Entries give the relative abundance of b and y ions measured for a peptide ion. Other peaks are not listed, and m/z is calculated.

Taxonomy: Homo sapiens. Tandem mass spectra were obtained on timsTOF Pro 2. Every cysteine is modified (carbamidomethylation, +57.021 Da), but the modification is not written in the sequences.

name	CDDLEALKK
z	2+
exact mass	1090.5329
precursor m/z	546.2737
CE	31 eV
391.092:100% [b3]
588.372:96% [y5]
276.065:69% [b2]
459.329:49% [y4]
816.483:42% [y7]
704.256:41% [b6]
275.208:38% [y2]
817.340:31% [b7]
931.509:23% [y8]
701.456:19% [y6]
504.176:16% [b4]
633.218:11% [b5]
388.292:8% [y3]
END

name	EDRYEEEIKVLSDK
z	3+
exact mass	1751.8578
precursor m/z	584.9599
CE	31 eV
689.419:100% [y6]
345.213:94% [y6²⁺]
822.326:71% [b6]
693.284:64% [b5]
476.188:54% [b7²⁺]
532.730:52% [b8²⁺]
349.172:49% [y3]
462.256:45% [y4]
595.319:38% [y10²⁺]
646.312:32% [b10²⁺]
564.241:31% [b4]
411.667:26% [b6²⁺]
754.901:26% [y12²⁺]
951.369:13% [b7]
1291.616:13% [b10]
561.324:12% [y5]
803.883:12% [b13²⁺]
1064.453:12% [b8]
END

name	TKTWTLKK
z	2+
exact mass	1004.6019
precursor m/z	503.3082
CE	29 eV
776.466:100% [y6]
275.208:86% [y2]
618.325:77% [b5]
489.340:72% [y4]
675.419:72% [y5]
388.292:38% [y3]
331.198:35% [b3]
230.150:28% [b2]
904.561:24% [y7]
859.504:13% [b7]
517.277:11% [b4]
END

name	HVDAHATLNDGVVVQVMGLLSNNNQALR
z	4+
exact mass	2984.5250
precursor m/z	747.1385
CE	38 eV
615.797:100% [b12²⁺]
665.331:95% [b13²⁺]
778.894:70% [b15²⁺]
566.263:68% [b11²⁺]
665.848:65% [y12²⁺]
916.460:51% [y8]
366.675:47% [b7²⁺]
1429.758:46% [y13]
280.632:44% [b5²⁺]
714.865:43% [b14²⁺]
829.427:42% [y7]
922.460:40% [b18²⁺]
715.383:38% [y13²⁺]
631.295:36% [b6]
480.238:36% [b9²⁺]
537.752:36% [b10²⁺]
1329.655:35% [b13]
715.385:34% [y6]
560.258:34% [b5]
1029.544:32% [y9]
1330.690:27% [y12]
732.342:26% [b7]
893.949:26% [b17²⁺]
601.342:24% [y5]
1131.518:24% [b11]
779.412:23% [y14²⁺]
828.429:23% [b16²⁺]
1142.628:21% [y10]
288.203:21% [y2]
1199.649:21% [y11]
423.199:20% [b4]
515.275:17% [y9²⁺]
487.299:15% [y4]
828.946:14% [y15²⁺]
1230.586:12% [b12]
1428.723:9% [b14]
359.240:6% [y3]
571.817:6% [y10²⁺]
1074.496:6% [b10]
END

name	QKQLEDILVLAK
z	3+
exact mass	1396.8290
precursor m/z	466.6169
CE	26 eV
543.386:100% [y5]
855.457:71% [b7]
218.150:66% [y2]
430.302:50% [y4]
331.234:46% [y3]
968.541:40% [b8]
742.373:26% [b6]
656.471:24% [y6]
771.497:19% [y7]
1067.609:11% [b9]
1013.624:10% [y9]
END

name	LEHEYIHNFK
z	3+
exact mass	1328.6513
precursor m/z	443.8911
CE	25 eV
545.283:100% [y4]
294.181:64% [y2]
393.195:58% [b6²⁺]
950.473:53% [y7]
243.134:48% [b2]
672.299:48% [b5]
380.193:46% [b3]
509.235:45% [b4]
329.687:44% [y5²⁺]
273.145:31% [y4²⁺]
544.270:31% [y8²⁺]
608.791:31% [y9²⁺]
461.725:29% [b7²⁺]
408.224:22% [y3]
785.383:20% [b6]
922.442:16% [b7]
658.367:9% [y5]
821.430:9% [y6]
END

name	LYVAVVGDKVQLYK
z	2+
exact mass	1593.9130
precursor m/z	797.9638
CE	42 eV
423.260:100% [y3]
950.531:93% [y8]
277.155:89% [b2]
778.482:70% [y6]
447.260:69% [b4]
1148.667:63% [y10]
546.329:61% [b5]
1219.704:57% [y11]
1172.667:51% [b11]
650.387:47% [y5]
1049.599:43% [y9]
376.223:41% [b3]
551.319:37% [y4]
1481.836:36% [y13]
945.540:34% [b9]
1044.609:28% [b10]
645.397:16% [b6]
893.509:14% [y7]
1318.773:13% [y12]
310.176:12% [y2]
END

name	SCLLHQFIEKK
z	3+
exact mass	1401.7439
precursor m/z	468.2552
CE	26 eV
521.806:100% [y8²⁺]
1128.551:99% [b9]
332.705:68% [y5²⁺]
578.348:67% [y9²⁺]
248.070:59% [b2]
658.363:57% [y10²⁺]
1042.604:53% [y8]
628.826:51% [b10²⁺]
361.154:47% [b3]
739.356:47% [b6]
465.264:46% [y7²⁺]
929.520:33% [y7]
664.403:27% [y5]
517.334:15% [y4]
611.297:14% [b5]
792.461:14% [y6]
END

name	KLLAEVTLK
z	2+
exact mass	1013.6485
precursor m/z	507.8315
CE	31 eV
654.419:100% [b6]
886.561:50% [y8]
361.245:30% [y3]
589.356:27% [y5]
773.477:27% [y7]
660.393:25% [y6]
755.466:25% [b7]
426.307:23% [b4]
END

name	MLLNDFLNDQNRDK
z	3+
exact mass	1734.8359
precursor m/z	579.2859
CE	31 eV
358.216:100% [b3]
689.821:46% [y11²⁺]
746.363:33% [y12²⁺]
245.132:28% [b2]
632.799:28% [y10²⁺]
532.284:26% [y4]
501.752:23% [y8²⁺]
1378.635:23% [y11]
775.369:21% [y6]
1149.565:21% [y9]
737.859:21% [b12²⁺]
575.286:20% [y9²⁺]
1002.496:20% [y8]
418.241:19% [y3]
660.342:12% [y5]
889.412:10% [y7]
1264.592:9% [y10]
END

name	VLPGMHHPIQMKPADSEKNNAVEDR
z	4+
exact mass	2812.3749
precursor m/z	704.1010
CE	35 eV
722.837:100% [y13²⁺]
473.241:71% [y8²⁺]
589.294:68% [y5]
419.188:51% [y3]
786.884:51% [y14²⁺]
581.278:49% [y10²⁺]
945.475:39% [y8]
638.792:38% [y11²⁺]
817.380:37% [y7]
1262.625:29% [b23²⁺]
491.768:28% [b9²⁺]
1090.032:26% [y19²⁺]
703.337:24% [y6]
518.257:23% [y4]
674.310:20% [y12²⁺]
916.434:18% [y16²⁺]
1347.614:16% [y12]
1021.502:9% [y18²⁺]
1158.561:9% [y20²⁺]
869.445:8% [b8]
1161.549:8% [y10]
1444.666:8% [y13]
972.976:7% [y17²⁺]
1110.588:7% [b10]
1241.628:7% [b11]
END

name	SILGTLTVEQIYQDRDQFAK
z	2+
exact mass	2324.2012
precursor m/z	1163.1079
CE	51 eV
314.207:100% [b3]
1007.490:91% [y8]
1170.554:73% [y9]
785.477:63% [b8]
1042.578:63% [b10]
1411.696:63% [y11]
585.361:60% [b6]
365.218:43% [y3]
764.405:34% [y6]
1283.638:34% [y10]
879.432:33% [y7]
472.277:30% [b5]
1155.662:20% [b11]
493.277:19% [y4]
1639.807:14% [y13]
END

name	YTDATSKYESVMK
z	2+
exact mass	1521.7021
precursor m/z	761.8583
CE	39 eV
930.420:100% [b8]
756.360:88% [y6]
278.153:80% [y2]
464.254:72% [y4]
380.145:71% [b3]
1146.495:70% [b10]
1258.598:67% [y11]
971.487:62% [y8]
1072.534:62% [y9]
1245.563:59% [b11]
593.296:47% [y5]
1359.646:43% [y12]
265.118:36% [b2]
884.455:34% [y7]
639.262:30% [b6]
1143.571:28% [y10]
377.222:16% [y3]
1059.463:14% [b9]
END

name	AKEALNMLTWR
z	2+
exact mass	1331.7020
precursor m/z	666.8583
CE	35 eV
1004.535:100% [y8]
575.330:94% [y4]
513.303:64% [b5]
820.413:64% [y6]
329.182:63% [b3]
933.497:22% [y7]
462.246:19% [y3]
972.518:19% [b9]
706.370:15% [y5]
1133.577:15% [y9]
END